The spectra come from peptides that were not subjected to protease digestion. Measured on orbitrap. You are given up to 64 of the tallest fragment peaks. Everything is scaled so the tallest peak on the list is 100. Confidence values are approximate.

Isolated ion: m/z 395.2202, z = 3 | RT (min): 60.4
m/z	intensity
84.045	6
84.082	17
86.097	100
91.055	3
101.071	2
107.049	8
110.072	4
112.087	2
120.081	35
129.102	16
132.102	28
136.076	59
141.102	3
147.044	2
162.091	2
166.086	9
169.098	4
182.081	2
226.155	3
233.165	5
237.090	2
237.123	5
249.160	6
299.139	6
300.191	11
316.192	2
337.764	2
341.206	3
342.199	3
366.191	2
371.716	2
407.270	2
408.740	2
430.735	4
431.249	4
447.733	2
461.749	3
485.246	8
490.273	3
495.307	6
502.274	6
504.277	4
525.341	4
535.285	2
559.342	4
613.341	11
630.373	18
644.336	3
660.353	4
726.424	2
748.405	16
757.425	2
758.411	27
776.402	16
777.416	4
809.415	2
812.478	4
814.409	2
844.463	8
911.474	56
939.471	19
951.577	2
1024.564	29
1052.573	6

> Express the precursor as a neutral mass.
M = (m/z − 1.00728) × 3 = 1182.639 Da.

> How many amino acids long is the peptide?
9 residues long.

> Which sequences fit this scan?
RQAEKYYIL
P(correct): 98%
Competing matches: none found

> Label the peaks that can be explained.
84.045 = imm E-H2O, 84.082 = imm K-NH3, 86.097 = imm L/I, 101.071 = imm Q, 112.087 = imm R-NH3, 132.102 = y1, 136.076 = imm Y, 485.246 = b4, 613.341 = b5, 748.405 = a6, 776.402 = b6, 911.474 = a7, 939.471 = b7

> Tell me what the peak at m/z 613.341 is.
The signal at m/z 613.341 is annotated b5: the first 5 residues (RQAEK), charge 1+.

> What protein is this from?
Mannosyl-oligosaccharide 1,2-alpha-mannosidase IB (MAN1A2, O60476), residues 522 to 530.

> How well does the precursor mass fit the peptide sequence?
Taking 395.2205 as the calculated m/z, the error equals -0.8 ppm.

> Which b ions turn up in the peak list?
b4, b5, b6 and b7.